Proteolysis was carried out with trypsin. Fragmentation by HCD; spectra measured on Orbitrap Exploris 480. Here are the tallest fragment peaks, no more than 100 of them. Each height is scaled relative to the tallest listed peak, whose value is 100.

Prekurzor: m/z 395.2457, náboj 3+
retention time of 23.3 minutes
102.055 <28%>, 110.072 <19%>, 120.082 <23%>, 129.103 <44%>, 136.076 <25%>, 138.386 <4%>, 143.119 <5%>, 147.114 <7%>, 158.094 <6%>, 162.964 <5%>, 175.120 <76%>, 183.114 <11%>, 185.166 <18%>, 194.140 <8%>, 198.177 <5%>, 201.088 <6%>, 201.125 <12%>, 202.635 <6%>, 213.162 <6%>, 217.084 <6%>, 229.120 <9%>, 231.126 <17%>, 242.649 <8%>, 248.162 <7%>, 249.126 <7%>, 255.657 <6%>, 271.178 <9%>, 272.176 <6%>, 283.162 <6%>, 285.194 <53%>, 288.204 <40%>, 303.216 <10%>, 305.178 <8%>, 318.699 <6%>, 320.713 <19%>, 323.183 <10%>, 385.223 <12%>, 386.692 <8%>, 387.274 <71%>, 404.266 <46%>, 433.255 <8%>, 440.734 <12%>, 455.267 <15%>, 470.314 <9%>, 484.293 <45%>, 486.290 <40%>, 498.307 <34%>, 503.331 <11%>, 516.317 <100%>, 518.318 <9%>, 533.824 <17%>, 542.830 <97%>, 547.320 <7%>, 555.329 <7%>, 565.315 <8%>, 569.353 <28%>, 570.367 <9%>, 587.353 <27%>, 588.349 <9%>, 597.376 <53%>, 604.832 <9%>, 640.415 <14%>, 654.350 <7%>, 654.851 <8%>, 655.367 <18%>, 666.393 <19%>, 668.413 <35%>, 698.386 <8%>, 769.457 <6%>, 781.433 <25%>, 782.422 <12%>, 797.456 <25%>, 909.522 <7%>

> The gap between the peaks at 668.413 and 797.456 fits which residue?
The residue mass of glutamate (E) is 129.043, which matches the gap of 129.043.

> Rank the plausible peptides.
1. VLRDLAEVIR [confident]

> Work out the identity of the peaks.
102.055: imm(E)
158.094: y1-NH3
175.120: y1
185.166: a2
194.140: y3++
201.088: internal AE
201.125: internal DL-CO
213.162: b2
229.120: internal DL
242.649: b4++
271.178: y2-NH3
288.204: y2
385.223: internal LRD
387.274: y3
484.293: b4
486.290: y8++
498.307: y4-H2O
516.317: y4
533.824: y9-H2O++
542.830: y9++
587.353: y5
597.376: b5
640.415: a6
668.413: b6
769.457: a7
797.456: b7
Likely co-fragmented peptide: GKHIEVTDALKDYVTKR, 5+, precursor 395.42. Ions: y2 303.216, b3 323.183, y3 404.266, y4 503.331, b5 565.315, y5 666.393, y7 909.522